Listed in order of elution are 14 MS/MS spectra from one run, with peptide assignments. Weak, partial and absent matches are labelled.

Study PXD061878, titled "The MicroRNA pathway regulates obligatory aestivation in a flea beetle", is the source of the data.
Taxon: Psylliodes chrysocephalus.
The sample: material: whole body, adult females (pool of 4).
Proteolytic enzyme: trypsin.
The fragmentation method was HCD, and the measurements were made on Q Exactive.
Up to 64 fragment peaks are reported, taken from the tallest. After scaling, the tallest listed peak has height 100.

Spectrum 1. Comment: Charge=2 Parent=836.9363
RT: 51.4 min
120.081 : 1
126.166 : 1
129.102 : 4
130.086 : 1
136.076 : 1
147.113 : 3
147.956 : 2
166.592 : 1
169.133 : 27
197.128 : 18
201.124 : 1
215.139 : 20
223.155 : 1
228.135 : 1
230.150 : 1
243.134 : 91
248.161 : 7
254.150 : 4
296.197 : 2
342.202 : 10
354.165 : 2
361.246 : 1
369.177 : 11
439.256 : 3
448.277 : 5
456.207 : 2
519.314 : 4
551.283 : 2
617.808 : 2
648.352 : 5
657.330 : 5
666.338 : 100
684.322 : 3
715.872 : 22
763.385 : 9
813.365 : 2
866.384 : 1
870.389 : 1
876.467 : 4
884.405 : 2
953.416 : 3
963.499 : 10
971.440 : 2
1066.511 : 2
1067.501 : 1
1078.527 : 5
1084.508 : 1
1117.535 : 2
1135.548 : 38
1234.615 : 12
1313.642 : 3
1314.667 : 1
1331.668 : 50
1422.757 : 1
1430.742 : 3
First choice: LEVPVGDSIDEASITK
Match probability: 0.75
Also possible: another sequence or form [0.25]
Ions assigned: y1 at 147.113; y2 at 248.161; y3 at 361.246; y4 at 448.277; y5 at 519.314; y6 at 648.352; y7 at 763.385; y8 at 876.467; y9 at 963.499; y10 at 1078.527; y11 at 1135.548; y12 at 1234.615; y12²⁺ at 617.808; y13 at 1331.668; y13²⁺ at 666.338; y14 at 1430.742; y14²⁺ at 715.872; b2 at 243.134; b3 at 342.202; b4 at 439.256; y1-H2O at 129.102; y1-NH3 at 130.086; y2-H2O at 230.150; y11-H2O at 1117.535; y13-H2O²⁺ at 657.330; a2 at 215.139; int. VP-CO at 169.133; int. VP at 197.128; int. SI at 201.124; int. PVG at 254.150; int. VPV at 296.197; int. PVGD at 369.177; int. PVGDS at 456.207

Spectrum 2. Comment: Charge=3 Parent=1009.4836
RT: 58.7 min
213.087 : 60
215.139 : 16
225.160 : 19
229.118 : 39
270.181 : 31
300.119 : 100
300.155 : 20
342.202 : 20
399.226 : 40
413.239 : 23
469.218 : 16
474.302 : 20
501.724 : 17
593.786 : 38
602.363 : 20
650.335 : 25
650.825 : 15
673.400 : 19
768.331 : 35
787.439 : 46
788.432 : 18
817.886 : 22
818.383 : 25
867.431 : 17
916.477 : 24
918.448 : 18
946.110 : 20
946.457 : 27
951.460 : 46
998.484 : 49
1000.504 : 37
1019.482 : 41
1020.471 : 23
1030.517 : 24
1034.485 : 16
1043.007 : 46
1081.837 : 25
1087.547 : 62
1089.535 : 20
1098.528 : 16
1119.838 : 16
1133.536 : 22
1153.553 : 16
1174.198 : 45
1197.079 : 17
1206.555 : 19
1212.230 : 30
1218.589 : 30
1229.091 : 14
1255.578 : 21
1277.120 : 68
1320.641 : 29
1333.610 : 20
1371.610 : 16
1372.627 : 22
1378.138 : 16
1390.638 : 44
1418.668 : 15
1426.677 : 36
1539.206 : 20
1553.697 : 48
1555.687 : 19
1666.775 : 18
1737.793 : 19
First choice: TAPDSPGWQPHLAIYGDMGNENAQSLVR with an M+2 precursor
Match probability: 0.99
Monoisotopic mass: 3023.4196 Da | Residues whose order the peaks leave open: T1-A2, P6-Q9, P10-L12, S25-R28
Ions assigned: y4 at 474.302; y5 at 602.363; y6 at 673.400; y7 at 787.439; y8 at 916.477; y9 at 1030.517; y10 at 1087.547; y11 at 1218.589; y12 at 1333.610; y13 at 1390.638; y14 at 1553.697; y15 at 1666.775; y16 at 1737.793; y19²⁺ at 1043.007; y23²⁺ at 1277.120; y24²⁺ at 1320.641; y25²⁺ at 1378.138; y26²⁺ at 1426.677; b15²⁺ at 817.886; y13-H2O at 1372.627; y19-NH3²⁺ at 1034.485; y20-NH3²⁺ at 1098.528; int. PDS at 300.119; int. PGWQ at 469.218; b15²⁺ 13C at 818.383

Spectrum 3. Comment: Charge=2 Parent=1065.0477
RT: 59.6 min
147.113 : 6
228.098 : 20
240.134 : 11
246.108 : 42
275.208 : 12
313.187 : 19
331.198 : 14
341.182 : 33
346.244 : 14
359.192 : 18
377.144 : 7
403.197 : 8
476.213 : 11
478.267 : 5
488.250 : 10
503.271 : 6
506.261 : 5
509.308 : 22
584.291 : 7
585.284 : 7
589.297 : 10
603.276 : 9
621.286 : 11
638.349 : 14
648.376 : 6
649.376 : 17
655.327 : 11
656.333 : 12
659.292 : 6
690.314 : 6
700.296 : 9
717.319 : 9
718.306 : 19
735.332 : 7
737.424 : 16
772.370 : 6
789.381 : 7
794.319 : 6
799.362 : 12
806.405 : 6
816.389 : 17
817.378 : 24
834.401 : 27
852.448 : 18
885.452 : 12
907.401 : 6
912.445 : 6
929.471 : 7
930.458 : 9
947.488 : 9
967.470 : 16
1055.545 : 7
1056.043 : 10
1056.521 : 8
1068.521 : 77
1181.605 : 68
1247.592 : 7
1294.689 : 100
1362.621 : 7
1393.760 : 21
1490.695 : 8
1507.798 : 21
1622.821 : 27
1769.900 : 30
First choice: SGTIFDNVLITDDVEYAKK with an M+1 precursor
Match probability: 0.99
Monoisotopic mass: 2127.0736 Da | Residues whose order the peaks leave open: S1-T3
Ions assigned: y1 at 147.113; y2 at 275.208; y3 at 346.244; y4 at 509.308; y5 at 638.349; y6 at 737.424; y7 at 852.448; y8 at 967.470; y9 at 1068.521; y10 at 1181.605; y11 at 1294.689; y12 at 1393.760; y13 at 1507.798; y14 at 1622.821; y15 at 1769.900; y15²⁺ at 885.452; b3 at 246.108; b4 at 359.192; b5 at 506.261; b6 at 621.286; b7 at 735.332; b8 at 834.401; b9 at 947.488; b3-H2O at 228.098; b4-H2O at 341.182; b5-H2O at 488.250; b6-H2O at 603.276; b7-H2O at 717.319; b7-NH3 at 718.306; b8-H2O at 816.389; b8-NH3 at 817.378; b9-H2O at 929.471; b9-NH3 at 930.458; a4 at 331.198; a5 at 478.267; a8 at 806.405; prec-H2O²⁺ at 1055.545; int. FDN at 377.144; int. FDNV at 476.213; prec-H2O²⁺ 13C at 1056.043

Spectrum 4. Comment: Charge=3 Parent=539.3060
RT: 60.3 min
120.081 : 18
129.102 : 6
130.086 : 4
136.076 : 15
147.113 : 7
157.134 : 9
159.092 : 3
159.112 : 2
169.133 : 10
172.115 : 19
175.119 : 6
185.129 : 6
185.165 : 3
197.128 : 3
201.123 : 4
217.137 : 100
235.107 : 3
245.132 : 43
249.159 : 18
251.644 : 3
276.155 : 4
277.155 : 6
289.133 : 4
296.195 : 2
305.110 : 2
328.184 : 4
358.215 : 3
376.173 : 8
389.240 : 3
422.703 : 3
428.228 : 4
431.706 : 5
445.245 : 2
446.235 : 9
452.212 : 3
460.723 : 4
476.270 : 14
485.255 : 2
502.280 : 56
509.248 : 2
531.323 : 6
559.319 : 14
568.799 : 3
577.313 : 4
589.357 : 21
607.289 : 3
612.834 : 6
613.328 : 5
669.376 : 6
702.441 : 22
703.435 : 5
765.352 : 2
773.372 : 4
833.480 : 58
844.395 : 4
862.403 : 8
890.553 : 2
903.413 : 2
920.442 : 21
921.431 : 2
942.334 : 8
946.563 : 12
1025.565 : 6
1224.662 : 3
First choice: IYIAQSFLRPFMK with an M+2 precursor
Match probability: 0.70
Also possible: another sequence or form [0.30]
Ions assigned: y1 at 147.113; y8 at 1025.565; y9²⁺ at 577.313; y10 at 1224.662; y10²⁺ at 612.834; y11²⁺ at 669.376; b2 at 277.155; y1-H2O at 129.102; y1-NH3 at 130.086; y9-NH3²⁺ at 568.799; a2 at 249.159; imm(F) at 120.081; imm(Y) at 136.076

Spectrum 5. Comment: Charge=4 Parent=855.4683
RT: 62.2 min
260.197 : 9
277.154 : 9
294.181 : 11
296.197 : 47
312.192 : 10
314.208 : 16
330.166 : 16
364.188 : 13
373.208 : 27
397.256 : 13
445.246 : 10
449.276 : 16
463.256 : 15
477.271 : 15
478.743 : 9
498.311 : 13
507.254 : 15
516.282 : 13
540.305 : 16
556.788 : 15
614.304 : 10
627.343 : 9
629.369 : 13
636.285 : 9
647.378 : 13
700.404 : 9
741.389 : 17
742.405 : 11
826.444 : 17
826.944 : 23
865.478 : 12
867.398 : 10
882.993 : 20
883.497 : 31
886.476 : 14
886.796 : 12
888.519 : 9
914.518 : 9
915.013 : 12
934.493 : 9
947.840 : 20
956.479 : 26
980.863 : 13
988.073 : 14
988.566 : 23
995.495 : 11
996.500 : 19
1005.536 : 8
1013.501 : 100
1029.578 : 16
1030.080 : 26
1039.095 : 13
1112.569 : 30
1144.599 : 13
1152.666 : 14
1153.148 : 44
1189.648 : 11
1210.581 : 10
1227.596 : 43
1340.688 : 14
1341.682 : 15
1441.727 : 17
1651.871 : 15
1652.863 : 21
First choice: LSLYVALAGIKPHQ(deam)C(cam)LPITIDVGTNNETHLK with an M+2 precursor
Match probability: 0.50
Also possible: LSLYVALAGIKPHQC(cam)LPITIDVGTNNETHLK with an M+3 precursor [0.40]
Ions assigned (first sequence): y2 at 260.197; y3 at 397.256; y4 at 498.311; y5 at 627.343; y6 at 741.389; y8 at 956.479; y8²⁺ at 478.743; y9 at 1013.501; y9²⁺ at 507.254; y10 at 1112.569; y10²⁺ at 556.788; y11 at 1227.596; y11²⁺ at 614.304; y12 at 1340.688; y13 at 1441.727; y15 at 1651.871; y15²⁺ at 826.444; y16²⁺ at 882.993; y24³⁺ at 886.476; y26³⁺ at 947.840; y27³⁺ at 980.863; b3 at 314.208; b4 at 477.271; b6 at 647.378; b9 at 888.519; b15 at 1652.863; b15²⁺ at 826.944; b16²⁺ at 883.497; b18²⁺ at 988.566; b19²⁺ at 1039.095; b21²⁺ at 1153.148; y9-H2O at 995.495; y11-NH3 at 1210.581; b3-H2O at 296.197; b6-H2O at 629.369; b19-H2O²⁺ at 1030.080; a4 at 449.276; int. LY at 277.154; int. PIT-H2O at 294.181; int. PIT at 312.192; int. TID at 330.166; int. SLY at 364.188; int. SLYV at 463.256; int. PITID at 540.305; y9-H2O 13C at 996.500; y12 13C at 1341.682

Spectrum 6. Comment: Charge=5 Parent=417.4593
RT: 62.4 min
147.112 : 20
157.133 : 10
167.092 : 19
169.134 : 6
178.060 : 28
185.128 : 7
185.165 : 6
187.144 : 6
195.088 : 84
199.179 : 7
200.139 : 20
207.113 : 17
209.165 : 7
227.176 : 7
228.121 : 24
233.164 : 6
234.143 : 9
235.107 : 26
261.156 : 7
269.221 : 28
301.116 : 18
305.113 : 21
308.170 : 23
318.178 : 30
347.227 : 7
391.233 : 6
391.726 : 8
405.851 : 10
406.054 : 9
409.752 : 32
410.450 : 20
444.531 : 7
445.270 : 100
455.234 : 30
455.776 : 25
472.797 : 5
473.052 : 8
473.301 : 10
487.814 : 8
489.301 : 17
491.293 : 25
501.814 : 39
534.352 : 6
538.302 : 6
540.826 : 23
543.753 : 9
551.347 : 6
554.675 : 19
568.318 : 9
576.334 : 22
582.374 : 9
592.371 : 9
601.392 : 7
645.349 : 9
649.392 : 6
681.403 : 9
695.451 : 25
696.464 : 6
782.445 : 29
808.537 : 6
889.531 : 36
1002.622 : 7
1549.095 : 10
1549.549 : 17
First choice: GHLLGRLAAIVAKTLLHGNK with an M+1 precursor
Match probability: 0.99
Monoisotopic mass: 2081.2586 Da | Residues whose order the peaks leave open: G5-A8
Ions assigned: y1 at 147.112; y2 at 261.156; y3 at 318.178; y4 at 455.234; y4²⁺ at 228.121; y5 at 568.318; y6 at 681.403; y7 at 782.445; y7²⁺ at 391.726; y8²⁺ at 455.776; y9²⁺ at 491.293; y10²⁺ at 540.826; y16³⁺ at 554.675; y17³⁺ at 592.371; y19⁵⁺ at 405.851; b2 at 195.088; b3 at 308.170; b8²⁺ at 409.752; b9 at 889.531; b9²⁺ at 445.270; b10 at 1002.622; b10²⁺ at 501.814; b11²⁺ at 551.347; a2 at 167.092; int. LA-CO at 157.133; int. LA at 185.128; int. LL-CO at 199.179; int. AK at 200.139; int. LL at 227.176; y19⁵⁺ 13C at 406.054

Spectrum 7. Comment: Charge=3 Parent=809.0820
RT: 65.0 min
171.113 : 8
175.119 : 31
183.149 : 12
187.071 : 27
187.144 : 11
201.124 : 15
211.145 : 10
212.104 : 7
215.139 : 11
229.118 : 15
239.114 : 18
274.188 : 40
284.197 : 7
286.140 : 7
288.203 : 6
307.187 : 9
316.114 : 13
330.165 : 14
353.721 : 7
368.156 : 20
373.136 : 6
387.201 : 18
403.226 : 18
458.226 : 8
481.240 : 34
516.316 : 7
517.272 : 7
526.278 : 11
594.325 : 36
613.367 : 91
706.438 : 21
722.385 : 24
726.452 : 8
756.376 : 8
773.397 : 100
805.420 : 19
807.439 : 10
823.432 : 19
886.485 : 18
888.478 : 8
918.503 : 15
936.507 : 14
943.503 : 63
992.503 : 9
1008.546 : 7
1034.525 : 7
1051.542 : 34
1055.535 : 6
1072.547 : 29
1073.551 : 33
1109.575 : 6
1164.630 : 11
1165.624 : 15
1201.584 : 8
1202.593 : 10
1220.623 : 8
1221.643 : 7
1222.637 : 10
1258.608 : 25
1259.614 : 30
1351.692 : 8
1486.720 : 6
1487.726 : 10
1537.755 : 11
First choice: THELIQTIDLGEEGIC(cam)PLEVR with an M+3 precursor
Match probability: 0.99
Monoisotopic mass: 2421.2210 Da | Residues whose order the peaks leave open: T1-H2
Ions assigned: y1 at 175.119; y2 at 274.188; y3 at 403.226; y4 at 516.316; y5 at 613.367; y5²⁺ at 307.187; y6 at 773.397; y6²⁺ at 387.201; y7 at 886.485; y8 at 943.503; y9 at 1072.547; y10 at 1201.584; y11 at 1258.608; y13 at 1486.720; b2 at 239.114; b3 at 368.156; b4 at 481.240; b5 at 594.325; b6 at 722.385; b7 at 823.432; b8 at 936.507; b9 at 1051.542; b9²⁺ at 526.278; b10 at 1164.630; b11 at 1221.643; y6-NH3 at 756.376; b7-H2O at 805.420; b8-H2O at 918.503; b9-NH3 at 1034.525; b9-H2O²⁺ at 517.272; int. LG at 171.113; int. PL-CO at 183.149; int. GE at 187.071; int. TI-CO at 187.144; int. ID-CO at 201.124; int. PL at 211.145; int. TI at 215.139; int. ID at 229.118; int. DLG at 286.140; int. GEE at 316.114; int. TID at 330.165; int. GEEG at 373.136; int. QTID at 458.226; y9 13C at 1073.551; b10 13C at 1165.624; y10 13C at 1202.593; b11 13C at 1222.637; y11 13C at 1259.614; y13 13C at 1487.726

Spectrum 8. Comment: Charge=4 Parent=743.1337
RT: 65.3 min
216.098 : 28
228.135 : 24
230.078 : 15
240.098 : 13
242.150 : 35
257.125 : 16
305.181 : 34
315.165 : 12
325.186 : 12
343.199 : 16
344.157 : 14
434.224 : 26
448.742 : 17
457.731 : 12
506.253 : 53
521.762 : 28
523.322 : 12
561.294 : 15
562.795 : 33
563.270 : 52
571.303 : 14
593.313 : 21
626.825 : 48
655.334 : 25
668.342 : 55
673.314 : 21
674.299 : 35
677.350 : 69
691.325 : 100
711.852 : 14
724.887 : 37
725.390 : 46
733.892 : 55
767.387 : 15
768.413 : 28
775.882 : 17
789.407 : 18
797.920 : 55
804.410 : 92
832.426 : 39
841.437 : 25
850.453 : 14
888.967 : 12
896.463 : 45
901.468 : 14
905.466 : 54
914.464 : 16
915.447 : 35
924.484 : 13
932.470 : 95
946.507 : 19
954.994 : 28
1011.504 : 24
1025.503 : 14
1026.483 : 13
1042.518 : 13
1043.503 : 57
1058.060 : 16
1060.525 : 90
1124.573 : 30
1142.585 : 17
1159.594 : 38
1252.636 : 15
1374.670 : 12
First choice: KHQNFLQDLQTLQSQVQQIQEESAK with an M+1 precursor
Match probability: 0.99
Monoisotopic mass: 2967.5050 Da | Residues whose order the peaks leave open: K1-F5, S23-K25
Ions assigned: y3 at 305.181; y4 at 434.224; y5 at 563.270; y6 at 691.325; y7 at 804.410; y8 at 932.470; y9 at 1060.525; y10 at 1159.594; y12 at 1374.670; b5 at 655.334; b6 at 768.413; b7 at 896.463; b7²⁺ at 448.742; b8 at 1011.504; b8²⁺ at 506.253; b9 at 1124.573; b9²⁺ at 562.795; b10 at 1252.636; b10²⁺ at 626.825; b11²⁺ at 677.350; b12²⁺ at 733.892; b13²⁺ at 797.920; b14²⁺ at 841.437; b14³⁺ at 561.294; b15²⁺ at 905.466; b16²⁺ at 954.994; y6-H2O at 673.314; y6-NH3 at 674.299; y8-H2O at 914.464; y8-NH3 at 915.447; y8-H2O²⁺ at 457.731; y9-H2O at 1042.518; y9-NH3 at 1043.503; y9-H2O²⁺ at 521.762; y10-H2O²⁺ at 571.303; b11-H2O²⁺ at 668.342; b12-H2O²⁺ at 724.887; b13-NH3²⁺ at 789.407; b14-H2O²⁺ at 832.426; int. QS at 216.098; int. QV at 228.135; int. LQ at 242.150; int. QQ at 257.125; int. SQV at 315.165; int. LQT-H2O at 325.186; int. LQT at 343.199; int. QSQ at 344.157; b12-H2O²⁺ 13C at 725.390

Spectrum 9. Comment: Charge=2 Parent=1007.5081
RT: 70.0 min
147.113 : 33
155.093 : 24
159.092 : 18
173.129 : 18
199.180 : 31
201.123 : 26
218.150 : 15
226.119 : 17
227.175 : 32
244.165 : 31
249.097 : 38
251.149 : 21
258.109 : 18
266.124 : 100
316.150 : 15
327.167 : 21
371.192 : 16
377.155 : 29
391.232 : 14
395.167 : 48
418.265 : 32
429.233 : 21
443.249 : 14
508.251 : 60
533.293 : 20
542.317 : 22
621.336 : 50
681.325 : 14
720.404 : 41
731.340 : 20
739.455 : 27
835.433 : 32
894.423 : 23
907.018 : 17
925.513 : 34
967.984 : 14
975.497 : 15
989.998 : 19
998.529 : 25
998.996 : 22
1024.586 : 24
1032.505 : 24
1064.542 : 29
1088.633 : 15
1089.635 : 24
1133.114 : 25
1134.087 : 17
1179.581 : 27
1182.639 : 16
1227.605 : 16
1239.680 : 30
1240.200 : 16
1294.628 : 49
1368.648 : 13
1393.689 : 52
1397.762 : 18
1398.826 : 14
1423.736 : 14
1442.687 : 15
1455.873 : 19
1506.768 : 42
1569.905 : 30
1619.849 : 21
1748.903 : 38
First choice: HQEIIVDFQEQ(deam)IDSLAK
Match probability: 0.55
Also possible: HQEIIVDFQ(deam)EQIDSLAK [0.45]
Ions assigned (first sequence): y1 at 147.113; y2 at 218.150; y4 at 418.265; y5 at 533.293; y10 at 1179.581; y11 at 1294.628; y12 at 1393.689; y13 at 1506.768; y14 at 1619.849; y15 at 1748.903; b2 at 266.124; b3 at 395.167; b4 at 508.251; b5 at 621.336; b6 at 720.404; b7 at 835.433; b11 at 1368.648; y2-NH3 at 201.123; b2-NH3 at 249.097; b3-H2O at 377.155; prec-NH3²⁺ at 998.996; int. II-CO at 199.180; int. II at 227.175; int. QE at 258.109; int. IDS at 316.150; int. QEI at 371.192; int. IDSL at 429.233

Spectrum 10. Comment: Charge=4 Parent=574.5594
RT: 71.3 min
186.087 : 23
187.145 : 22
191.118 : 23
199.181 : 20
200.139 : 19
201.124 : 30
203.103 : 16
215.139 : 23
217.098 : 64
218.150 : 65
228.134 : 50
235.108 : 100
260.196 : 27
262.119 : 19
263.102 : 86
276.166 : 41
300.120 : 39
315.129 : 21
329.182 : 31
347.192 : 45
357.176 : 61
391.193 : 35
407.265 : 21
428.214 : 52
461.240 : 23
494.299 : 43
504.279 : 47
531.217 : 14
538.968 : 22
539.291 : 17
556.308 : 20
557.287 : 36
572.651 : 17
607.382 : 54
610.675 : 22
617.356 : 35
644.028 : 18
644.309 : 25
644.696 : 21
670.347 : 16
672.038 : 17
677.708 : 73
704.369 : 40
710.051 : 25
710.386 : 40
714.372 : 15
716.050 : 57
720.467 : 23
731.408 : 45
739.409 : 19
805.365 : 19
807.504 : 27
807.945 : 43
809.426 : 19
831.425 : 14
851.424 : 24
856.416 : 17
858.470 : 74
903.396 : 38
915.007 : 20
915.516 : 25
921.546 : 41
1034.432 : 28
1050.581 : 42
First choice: FDTTITHADKIENSLLSFLK with an M+2 precursor
Match probability: 0.99
Monoisotopic mass: 2292.2002 Da | Residues whose order the peaks leave open: A8-I11, L19-K20
Ions assigned: y2 at 260.196; y3 at 407.265; y4 at 494.299; y5 at 607.382; y6 at 720.467; y7 at 807.504; y8 at 921.546; y9 at 1050.581; y13²⁺ at 739.409; y14²⁺ at 807.945; y14³⁺ at 538.968; y15²⁺ at 858.470; y15³⁺ at 572.651; y16²⁺ at 915.007; y17³⁺ at 644.028; y18³⁺ at 677.708; y19³⁺ at 716.050; b2 at 263.102; a2 at 235.108; int. IEN at 357.176; y16²⁺ 13C at 915.516

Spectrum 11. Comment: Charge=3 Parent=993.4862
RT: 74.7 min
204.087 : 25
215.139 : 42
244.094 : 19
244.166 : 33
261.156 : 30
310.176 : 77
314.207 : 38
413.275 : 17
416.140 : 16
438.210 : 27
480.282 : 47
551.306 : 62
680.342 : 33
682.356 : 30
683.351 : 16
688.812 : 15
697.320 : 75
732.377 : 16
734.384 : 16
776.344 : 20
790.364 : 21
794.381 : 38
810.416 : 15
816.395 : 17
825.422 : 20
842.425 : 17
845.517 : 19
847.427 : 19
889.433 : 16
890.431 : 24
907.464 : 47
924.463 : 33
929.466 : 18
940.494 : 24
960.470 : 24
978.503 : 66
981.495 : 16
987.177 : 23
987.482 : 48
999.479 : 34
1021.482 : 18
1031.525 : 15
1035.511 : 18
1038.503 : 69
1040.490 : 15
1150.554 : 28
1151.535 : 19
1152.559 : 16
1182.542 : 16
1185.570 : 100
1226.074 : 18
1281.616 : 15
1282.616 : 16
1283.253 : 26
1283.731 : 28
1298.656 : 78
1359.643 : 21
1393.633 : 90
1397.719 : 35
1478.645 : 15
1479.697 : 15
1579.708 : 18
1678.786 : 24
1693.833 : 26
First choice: HSNVIENLAGDNEWVIFNNQMAGIYK with an M+2 precursor
Match probability: 0.99
Monoisotopic mass: 2975.4236 Da | Residues whose order the peaks leave open: H1-V4, I5-E6, N12-E13, M21-A22, G23-I24, Y25-K26
Ions assigned: y2 at 310.176; y4 at 480.282; y6 at 682.356; y7 at 810.416; y8 at 924.463; y9 at 1038.503; y10 at 1185.570; y11 at 1298.656; y12 at 1397.719; b4 at 438.210; b6 at 680.342; b7 at 794.381; b8 at 907.464; b9 at 978.503; b10 at 1035.511; b11 at 1150.554; b13 at 1393.633; b13²⁺ at 697.320; b14 at 1579.708; b14²⁺ at 790.364; b15 at 1678.786; y9-NH3 at 1021.482; y11-NH3 at 1281.616; b8-NH3 at 890.431; b13-NH3²⁺ at 688.812; int. EN at 244.094; int. GDNE at 416.140; y11-NH3 13C at 1282.616

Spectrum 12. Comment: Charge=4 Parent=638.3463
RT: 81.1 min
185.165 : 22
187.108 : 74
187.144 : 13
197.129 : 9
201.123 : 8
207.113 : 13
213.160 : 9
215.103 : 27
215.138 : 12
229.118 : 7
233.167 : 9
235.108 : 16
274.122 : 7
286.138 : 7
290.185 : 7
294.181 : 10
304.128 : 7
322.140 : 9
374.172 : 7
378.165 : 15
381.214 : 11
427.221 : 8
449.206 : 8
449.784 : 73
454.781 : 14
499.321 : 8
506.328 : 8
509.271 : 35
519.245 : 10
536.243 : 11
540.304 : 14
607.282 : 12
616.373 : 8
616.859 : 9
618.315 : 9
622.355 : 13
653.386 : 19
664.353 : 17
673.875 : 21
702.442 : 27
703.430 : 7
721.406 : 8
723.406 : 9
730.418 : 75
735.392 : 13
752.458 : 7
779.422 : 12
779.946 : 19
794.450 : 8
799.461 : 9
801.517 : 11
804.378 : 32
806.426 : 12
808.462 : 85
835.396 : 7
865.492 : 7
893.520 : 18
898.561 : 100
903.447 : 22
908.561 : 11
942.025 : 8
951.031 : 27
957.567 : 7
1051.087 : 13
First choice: DVYASIDGLGVLDRPLAATIGASFK with an M+1 precursor
Match probability: 0.99
Monoisotopic mass: 2548.3537 Da | Residues whose order the peaks leave open: D1-V2, G8-L9, R14-L16, G21-A22, F24-K25
Ions assigned: y2 at 294.181; y3 at 381.214; y5 at 509.271; y6 at 622.355; y7 at 723.406; y8 at 794.450; y9 at 865.492; y12²⁺ at 616.373; y13²⁺ at 673.875; y14²⁺ at 730.418; y15²⁺ at 779.946; y16²⁺ at 808.462; y18²⁺ at 893.520; y19²⁺ at 951.031; y21²⁺ at 1051.087; b2 at 215.103; b3 at 378.165; b4 at 449.206; b5 at 536.243; y14-H2O²⁺ at 721.406; y16-H2O²⁺ at 799.461; y19-H2O²⁺ at 942.025; a2 at 187.108; int. VL-CO at 185.165; int. TI-CO at 187.144; int. TI-H2O at 197.129; int. SI at 201.123; int. YA-CO at 207.113; int. VL at 213.160; int. TI at 215.138; int. ID at 229.118; int. YA at 235.108; int. IDG at 286.138; int. YAS-H2O at 304.128; int. YAS at 322.140

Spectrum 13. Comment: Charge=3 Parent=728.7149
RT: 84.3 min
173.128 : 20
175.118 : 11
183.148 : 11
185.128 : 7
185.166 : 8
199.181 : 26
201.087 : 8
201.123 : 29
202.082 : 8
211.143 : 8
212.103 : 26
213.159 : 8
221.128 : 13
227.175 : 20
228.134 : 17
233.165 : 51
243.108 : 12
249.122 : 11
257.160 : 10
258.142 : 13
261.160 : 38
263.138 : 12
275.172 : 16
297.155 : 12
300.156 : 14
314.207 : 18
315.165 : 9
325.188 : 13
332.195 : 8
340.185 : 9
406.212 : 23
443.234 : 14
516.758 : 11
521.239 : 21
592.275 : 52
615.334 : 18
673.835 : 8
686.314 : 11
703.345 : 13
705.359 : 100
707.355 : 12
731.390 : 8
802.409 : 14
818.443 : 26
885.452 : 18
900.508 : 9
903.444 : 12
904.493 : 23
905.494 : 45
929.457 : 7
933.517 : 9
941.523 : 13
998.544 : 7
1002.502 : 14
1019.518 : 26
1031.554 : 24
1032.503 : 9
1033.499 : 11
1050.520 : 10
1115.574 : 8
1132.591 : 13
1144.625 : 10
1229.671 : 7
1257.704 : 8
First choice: LFAENQVTFLNSIIADMQK with an M+2 precursor
Match probability: 0.99
Monoisotopic mass: 2181.1140 Da | Residues whose order the peaks leave open: L1-F2, E4-Q6, T8-F9, N11-S12, Q18-K19
Ions assigned: y2 at 275.172; y3 at 406.212; y4 at 521.239; y5 at 592.275; y6 at 705.359; y7 at 818.443; y9 at 1019.518; b2 at 261.160; b3 at 332.195; b6 at 703.345; b7 at 802.409; b9 at 1050.520; y2-H2O at 257.160; y2-NH3 at 258.142; y10-NH3 at 1115.574; y13-H2O²⁺ at 731.390; b6-NH3 at 686.314; b8-H2O at 885.452; b9-NH3 at 1033.499; a2 at 233.165; int. VT-CO at 173.128; int. IA at 185.128; int. II-CO at 199.181; int. AE at 201.087; int. VT at 201.123; int. NS at 202.082; int. TF-CO at 221.128; int. II at 227.175; int. QV at 228.134; int. NQ at 243.108; int. TF at 249.122; int. LNS-H2O at 297.155; int. IAD at 300.156; int. SII at 314.207; int. LNS at 315.165

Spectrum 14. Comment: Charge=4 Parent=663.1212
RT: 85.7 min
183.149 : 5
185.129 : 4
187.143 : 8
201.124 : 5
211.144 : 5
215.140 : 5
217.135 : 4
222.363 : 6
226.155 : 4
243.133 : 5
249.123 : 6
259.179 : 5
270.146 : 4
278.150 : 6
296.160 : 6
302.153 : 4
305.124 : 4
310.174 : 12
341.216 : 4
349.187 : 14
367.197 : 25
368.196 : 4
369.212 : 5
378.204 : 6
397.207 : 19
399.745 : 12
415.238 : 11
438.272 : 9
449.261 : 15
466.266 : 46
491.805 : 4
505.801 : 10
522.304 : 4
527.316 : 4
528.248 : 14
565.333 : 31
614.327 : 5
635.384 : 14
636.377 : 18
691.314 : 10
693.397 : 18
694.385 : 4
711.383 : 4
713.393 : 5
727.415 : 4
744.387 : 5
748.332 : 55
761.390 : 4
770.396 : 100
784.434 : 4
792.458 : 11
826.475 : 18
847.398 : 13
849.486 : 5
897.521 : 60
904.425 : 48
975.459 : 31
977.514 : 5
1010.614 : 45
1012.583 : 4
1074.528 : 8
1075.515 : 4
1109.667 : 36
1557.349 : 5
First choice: LGIKDWLALVPPTAVVAGVGYMSYK with an M+1 precursor
Match probability: 0.99
Monoisotopic mass: 2647.4448 Da | Residues whose order the peaks leave open: L1-D5, P11-V15, Y24-K25
Ions assigned: y2 at 310.174; y3 at 397.207; y4 at 528.248; y5 at 691.314; y6 at 748.332; y7 at 847.398; y8 at 904.425; y9 at 975.459; y10 at 1074.528; y15²⁺ at 770.396; b5 at 527.316; b6 at 713.393; b7 at 826.475; b8 at 897.521; b8²⁺ at 449.261; b9 at 1010.614; b9²⁺ at 505.801; b10 at 1109.667; y15-H2O²⁺ at 761.390; int. LA at 185.129; int. PTA at 270.146; int. PPT-H2O at 278.150; int. PPT at 296.160; int. AVVA at 341.216; int. PPTA at 367.197; int. PTAV at 369.212; int. PPTAV at 466.266; int. PPTAVV at 565.333